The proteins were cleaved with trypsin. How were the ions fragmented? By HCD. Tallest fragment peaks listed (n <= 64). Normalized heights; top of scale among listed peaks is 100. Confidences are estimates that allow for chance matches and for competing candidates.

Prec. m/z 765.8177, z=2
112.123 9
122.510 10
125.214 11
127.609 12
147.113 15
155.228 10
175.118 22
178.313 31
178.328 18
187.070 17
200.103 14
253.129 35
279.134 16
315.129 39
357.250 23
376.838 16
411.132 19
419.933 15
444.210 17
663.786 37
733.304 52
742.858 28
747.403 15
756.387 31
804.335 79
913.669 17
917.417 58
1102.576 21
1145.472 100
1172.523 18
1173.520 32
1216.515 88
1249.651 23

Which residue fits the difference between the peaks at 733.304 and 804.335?
Peak-to-peak difference 71.031; matches alanine (A), residue mass 71.037.

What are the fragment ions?
175.118 y(1) | 733.304 y(5) | 804.335 y(6) | 917.417 y(7) | 1145.472 y(8) | 1216.515 y(9) | 187.070 b(2) | 315.129 b(3) | 663.786 y(10)-H2O++ | 200.103 int QA

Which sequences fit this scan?
GEQAC[Nethylmaleimide]LANC[Nethylmaleimide]TDR, probability 99%

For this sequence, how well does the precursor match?
A theoretical m/z of 765.8192 puts the error at -2.0 ppm.